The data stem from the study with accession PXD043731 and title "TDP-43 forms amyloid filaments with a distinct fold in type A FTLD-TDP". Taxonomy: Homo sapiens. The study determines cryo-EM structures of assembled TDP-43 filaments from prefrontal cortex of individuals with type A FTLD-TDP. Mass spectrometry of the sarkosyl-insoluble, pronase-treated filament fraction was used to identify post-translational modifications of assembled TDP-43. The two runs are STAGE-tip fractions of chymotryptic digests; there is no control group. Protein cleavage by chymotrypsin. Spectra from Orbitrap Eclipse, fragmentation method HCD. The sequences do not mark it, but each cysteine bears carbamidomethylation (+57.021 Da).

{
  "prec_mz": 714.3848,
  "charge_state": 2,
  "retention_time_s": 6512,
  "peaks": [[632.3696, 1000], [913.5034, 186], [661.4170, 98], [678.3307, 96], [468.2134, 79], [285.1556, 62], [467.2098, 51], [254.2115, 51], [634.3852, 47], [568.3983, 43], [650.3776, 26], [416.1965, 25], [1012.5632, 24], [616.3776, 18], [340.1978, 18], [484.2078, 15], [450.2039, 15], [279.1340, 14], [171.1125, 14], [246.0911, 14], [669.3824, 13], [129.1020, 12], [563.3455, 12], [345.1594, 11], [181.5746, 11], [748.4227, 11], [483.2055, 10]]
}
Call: AVNMVPFPRLHF
Assignment confidence: good, 90%
PTMs: none; Calculated monoisotopic mass: 1426.7544 Da; Precursor error: +0.5 ppm; Bond coverage: 5 of 11; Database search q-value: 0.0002; Order taken from the database: A1-V2, P6-F7, P8-F12
Ion assignments:
y7+: 913.50
b3+: 285.16
b4+: 416.20
y8+: 1012.56
b2+: 171.11
y5+: 669.38